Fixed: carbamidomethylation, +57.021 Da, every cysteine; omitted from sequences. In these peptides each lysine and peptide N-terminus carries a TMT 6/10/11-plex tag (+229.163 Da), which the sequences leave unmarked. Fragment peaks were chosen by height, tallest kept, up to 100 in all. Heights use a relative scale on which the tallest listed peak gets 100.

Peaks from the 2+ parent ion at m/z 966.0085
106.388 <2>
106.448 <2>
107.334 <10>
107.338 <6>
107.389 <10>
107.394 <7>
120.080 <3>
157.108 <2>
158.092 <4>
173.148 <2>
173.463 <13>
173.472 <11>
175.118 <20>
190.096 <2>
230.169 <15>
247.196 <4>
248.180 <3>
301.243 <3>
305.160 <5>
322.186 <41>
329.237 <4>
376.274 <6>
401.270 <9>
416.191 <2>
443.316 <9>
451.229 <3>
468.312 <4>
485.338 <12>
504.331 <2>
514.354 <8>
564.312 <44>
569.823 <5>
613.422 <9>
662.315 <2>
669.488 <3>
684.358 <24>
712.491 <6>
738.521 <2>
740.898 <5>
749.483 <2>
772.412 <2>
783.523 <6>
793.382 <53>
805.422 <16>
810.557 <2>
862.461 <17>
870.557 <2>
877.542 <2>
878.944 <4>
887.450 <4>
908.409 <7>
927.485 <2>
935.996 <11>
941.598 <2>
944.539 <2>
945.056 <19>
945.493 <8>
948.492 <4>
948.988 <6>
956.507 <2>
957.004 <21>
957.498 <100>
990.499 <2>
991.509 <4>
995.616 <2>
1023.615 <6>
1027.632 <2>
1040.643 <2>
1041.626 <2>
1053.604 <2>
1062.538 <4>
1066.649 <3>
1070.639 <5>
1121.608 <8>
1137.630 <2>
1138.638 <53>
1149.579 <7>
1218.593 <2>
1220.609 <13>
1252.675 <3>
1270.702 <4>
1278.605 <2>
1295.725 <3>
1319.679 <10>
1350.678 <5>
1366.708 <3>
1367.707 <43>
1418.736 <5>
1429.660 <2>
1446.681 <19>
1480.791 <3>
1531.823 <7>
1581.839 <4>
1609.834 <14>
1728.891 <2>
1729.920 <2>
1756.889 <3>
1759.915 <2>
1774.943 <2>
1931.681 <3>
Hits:
#1 VRPAIQEDGGDIEFR, probability 99%
Formula: C81[13C]4H136N23[15N]O27 | Calculated monoisotopic mass: 1930.0111 Da | Mass error: -4.5 ppm | Intensity explained: 64% | Cleavages seen: 9 of 14 | Observed mass: 1930.002 Da
What each peak is: 120.080 -> immonium F, 157.108 -> y1-H2O, 158.092 -> y1-NH3, 175.118 -> y1, 230.169 -> tag ion, 301.243 -> a1, 305.160 -> y2-NH3, 322.186 -> y2, 329.237 -> b1, 451.229 -> y3, 468.312 -> b2-NH3, 485.338 -> b2, 564.312 -> y4, 569.823 -> b8++, 662.315 -> y5-NH3, 684.358 -> b11++, 740.898 -> b12++, 749.483 -> b5-NH3, 793.382 -> y7, 805.422 -> b13++, 877.542 -> b6-NH3, 908.409 -> y8, 957.004 -> parent-H2O++, 957.498 -> parent-NH3++, 995.616 -> a7, 1023.615 -> b7, 1121.608 -> b8-NH3, 1138.638 -> b8, 1252.675 -> b10, 1350.678 -> b11-NH3, 1367.707 -> b11, 1429.660 -> y13-NH3, 1446.681 -> y13, 1480.791 -> b12, 1581.839 -> a13, 1609.834 -> b13, 1756.889 -> b14

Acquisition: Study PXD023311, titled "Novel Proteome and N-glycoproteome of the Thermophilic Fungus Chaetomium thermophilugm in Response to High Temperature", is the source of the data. Species: Thermochaetoides thermophila. Conditions of this sample: strain: CGMCC 3.17990; material: mycelium; medium: CCM medium; time: 3 days growth; temperature: 30, 50 and 55 °C mixed in one TMT set; fraction: 7. Proteins were digested with trypsin. Fragmentation by HCD; spectra measured on Q Exactive Plus.